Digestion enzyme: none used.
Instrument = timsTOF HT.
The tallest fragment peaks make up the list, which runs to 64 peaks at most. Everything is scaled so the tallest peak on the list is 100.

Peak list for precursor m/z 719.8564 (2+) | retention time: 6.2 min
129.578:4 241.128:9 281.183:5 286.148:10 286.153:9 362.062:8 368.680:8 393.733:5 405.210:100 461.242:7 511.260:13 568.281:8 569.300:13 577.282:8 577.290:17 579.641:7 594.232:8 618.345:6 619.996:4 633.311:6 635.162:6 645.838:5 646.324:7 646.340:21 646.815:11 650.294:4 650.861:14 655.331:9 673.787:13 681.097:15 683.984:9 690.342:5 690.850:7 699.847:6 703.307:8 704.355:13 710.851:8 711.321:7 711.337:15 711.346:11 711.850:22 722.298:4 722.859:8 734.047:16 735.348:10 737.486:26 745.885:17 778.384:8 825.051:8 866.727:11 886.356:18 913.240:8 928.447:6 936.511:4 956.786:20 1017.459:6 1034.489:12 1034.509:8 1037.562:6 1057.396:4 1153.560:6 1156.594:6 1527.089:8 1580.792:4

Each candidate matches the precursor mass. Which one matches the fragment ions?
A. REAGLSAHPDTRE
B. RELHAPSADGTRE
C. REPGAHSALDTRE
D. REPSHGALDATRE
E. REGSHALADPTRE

Select C (REPGAHSALDTRE).

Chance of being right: 99%
Ion assignments:
- b(2), 286.15
- y(3), 405.21
- b(5), 511.26
- b(11)++, 568.28
- y(11)++, 577.28
- y(5), 633.31
- b(12)++, 646.32
- y(6), 704.36
- precursor-H2O++, 710.85
- precursor-NH3++, 711.35
- b(7), 735.35
- y(8), 928.45
- b(10)-NH3, 1017.46
- b(10), 1034.51
- y(11), 1153.56